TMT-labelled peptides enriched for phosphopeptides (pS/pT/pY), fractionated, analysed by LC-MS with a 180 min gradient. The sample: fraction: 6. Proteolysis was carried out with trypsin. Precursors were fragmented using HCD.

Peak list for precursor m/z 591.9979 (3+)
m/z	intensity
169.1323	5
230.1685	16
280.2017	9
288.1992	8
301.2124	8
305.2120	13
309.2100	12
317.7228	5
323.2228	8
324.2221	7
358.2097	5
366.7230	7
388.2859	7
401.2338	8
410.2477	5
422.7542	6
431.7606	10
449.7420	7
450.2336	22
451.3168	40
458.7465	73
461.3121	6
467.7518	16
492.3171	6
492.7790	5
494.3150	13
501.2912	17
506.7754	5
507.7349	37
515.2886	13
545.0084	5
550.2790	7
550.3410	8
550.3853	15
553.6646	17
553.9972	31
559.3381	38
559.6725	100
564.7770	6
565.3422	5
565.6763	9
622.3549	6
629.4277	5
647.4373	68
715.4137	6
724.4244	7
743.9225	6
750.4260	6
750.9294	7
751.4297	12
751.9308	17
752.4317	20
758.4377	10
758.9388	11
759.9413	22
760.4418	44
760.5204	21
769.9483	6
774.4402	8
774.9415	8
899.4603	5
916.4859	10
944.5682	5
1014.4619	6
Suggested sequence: [TMTpro]-RRDS[Phospho]DIPVK[TMTpro]
Estimated probability: 0.99
Other contenders: none
Chemical formula: C61[13C]14H131N18[15N]4O24P | Explained intensity: 41% | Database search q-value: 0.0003 | Observed mass: 1772.972 Da | Order not fixed by the main ion series: S4-D5
Ion assignments: b5-H3PO4++ 458.7465 | y3 647.4373 | y1 451.3168 | p-H3PO4+++ 559.3381 | b5++ 507.7349 | y4 760.5204 | y2 550.3853 | tag ion 305.2120 | b6-H3PO4++ 515.2886 | b2++ 309.2100 | b5-H3PO4 916.4859 | b4-H3PO4++ 401.2338 | y3++ 324.2221 | b3++ 366.7230 | b3-NH3 715.4137 | b1 461.3121 | b5 1014.4619 | y6-H3PO4 944.5682 | b3-NH3++ 358.2097 | y3-H2O 629.4277